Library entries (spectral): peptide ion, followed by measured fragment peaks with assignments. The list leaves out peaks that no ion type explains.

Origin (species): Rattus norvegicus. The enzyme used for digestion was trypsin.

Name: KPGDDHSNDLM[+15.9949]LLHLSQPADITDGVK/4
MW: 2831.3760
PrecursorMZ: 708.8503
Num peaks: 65
101.071 88 imm Q
101.107 44 a1
110.071 999 imm H
129.102 370 y1-H2O
130.086 126 y1-NH3
141.102 60 int(PA-CO)
147.112 218 y1
155.081 21 int(PG)
169.097 57 int(PA)
201.123 68 int(LS)
209.128 26 b2-NH3
217.081 38 int(TD)
223.155 94 int(LH-CO)
225.098 23 int(HS)
226.118 20 int(QP)
226.154 32 b2
229.118 29 int(DL)
246.181 24 y2
251.150 139 int(LH)
253.092 31 int(DH)
261.125 32 int(LM[+15.9949])
270.108 43 int(PGD)
274.103 43 int(TDG)
284.123 195 int(PAD)
303.202 236 y3
320.171 27 int(HLS-H2O)
325.647 40 b6^2+
338.182 24 int(HLS)
364.233 36 int(LLH)
369.163 27 b7^2+
373.171 25 int(TDGV)
385.134 67 int(PGDD)
397.207 40 int(PADI)
398.204 25 b4
418.228 90 y4
426.185 25 b8^2+
458.239 43 y9^2+
466.241 35 int(HLSQ)
474.693 31 b9-H2O^2+
475.184 48 b9-NH3^2+
483.698 141 b9^2+
513.229 42 b5
519.276 131 y5
522.193 53 int(PGDDH)
530.581 32 b14^3+
531.727 28 b10-NH3^2+
540.240 71 b10^2+
605.246 48 b11-NH3^2+
613.283 46 int(PADITD)
613.757 129 b11^2+
632.358 110 y6
650.286 43 b6
661.788 22 b12-NH3^2+
670.299 98 b12^2+
747.386 124 y7
795.369 30 b14^2+
818.423 65 y8
886.910 23 b16-NH3^2+
895.422 23 b16^2+
915.475 309 y9
1026.512 37 y10-NH3
1130.567 121 y11
1243.651 47 y12
1380.705 26 y13
1388.677 20 b13-CH4SO
Match confidence: confident